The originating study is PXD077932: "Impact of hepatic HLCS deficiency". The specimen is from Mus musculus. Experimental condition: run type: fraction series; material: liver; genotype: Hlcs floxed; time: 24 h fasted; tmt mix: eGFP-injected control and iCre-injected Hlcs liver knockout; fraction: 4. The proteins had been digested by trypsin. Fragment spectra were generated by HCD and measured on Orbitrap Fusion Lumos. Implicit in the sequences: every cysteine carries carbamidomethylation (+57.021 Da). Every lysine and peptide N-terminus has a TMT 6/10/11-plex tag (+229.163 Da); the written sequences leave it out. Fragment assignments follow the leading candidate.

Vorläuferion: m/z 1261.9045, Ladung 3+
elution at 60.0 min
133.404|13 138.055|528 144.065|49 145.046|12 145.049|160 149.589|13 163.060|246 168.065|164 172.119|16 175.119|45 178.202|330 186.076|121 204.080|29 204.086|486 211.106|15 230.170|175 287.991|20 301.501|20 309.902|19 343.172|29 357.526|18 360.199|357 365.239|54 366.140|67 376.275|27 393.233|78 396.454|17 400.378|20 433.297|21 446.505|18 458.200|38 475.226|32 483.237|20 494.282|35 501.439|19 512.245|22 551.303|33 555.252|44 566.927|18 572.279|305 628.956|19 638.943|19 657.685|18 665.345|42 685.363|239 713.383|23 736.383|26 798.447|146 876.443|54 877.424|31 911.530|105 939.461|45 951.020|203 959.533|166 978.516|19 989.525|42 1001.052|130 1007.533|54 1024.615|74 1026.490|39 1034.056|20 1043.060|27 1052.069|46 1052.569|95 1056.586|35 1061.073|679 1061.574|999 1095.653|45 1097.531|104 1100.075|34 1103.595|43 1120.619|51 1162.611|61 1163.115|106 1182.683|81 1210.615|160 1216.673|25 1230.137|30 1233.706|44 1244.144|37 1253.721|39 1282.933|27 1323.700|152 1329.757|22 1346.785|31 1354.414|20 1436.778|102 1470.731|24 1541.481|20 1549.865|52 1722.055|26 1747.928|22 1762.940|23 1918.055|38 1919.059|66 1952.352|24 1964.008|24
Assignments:
mz,ion
175.119,y1 +R
360.199,y3 +QG
475.226,y4 +D
572.279,y5 +P
685.363,y6 +L
798.447,y7 +I
911.530,y8 +L
1024.615,y9 +L
1095.653,y10 +A
1182.683,y11 +S
1253.721,y12 +A
393.233,b1 +Y
494.282,b2 +T
551.303,b3 +G
665.345,b4 +N
736.383,b5 +A
1007.533,b8 +SAL
1120.619,b9 +L
1233.706,b10 +I
1346.785,b11 +L
343.172,y3-NH3
458.200,y4-NH3
555.252,y5-NH3
876.443,b7-H2O
877.424,b7-NH3
989.525,b8-H2O
1103.595,b9-NH3
1216.673,b10-NH3
1329.757,b11-NH3
365.239,a1
138.055,HexNAc fragment
144.065,HexNAc fragment
168.065,HexNAc-2H2O
186.076,HexNAc-H2O
204.086,HexNAc
366.140,HexHexNAc
959.533,Y0 2+
1061.073,Y1 2+
1162.611,Y2 2+
1918.055,Y0
230.170,tag ion
1061.574,Y1 2+ isotope
1163.115,Y2 2+ isotope
1919.059,Y0 isotope
Plausible peptides: {"YTGN[+1864.6342]ASALLILPDQGR picked at isotope +1": 0.90}
Share of listed intensity explained: 69%
Cleavages seen: 14 of 15
Protein match: Serine protease inhibitor A3K (Serpina3k, P07759)
Location: 267-282
Protein's organism: Mus musculus
Order taken from the database: Q14-G15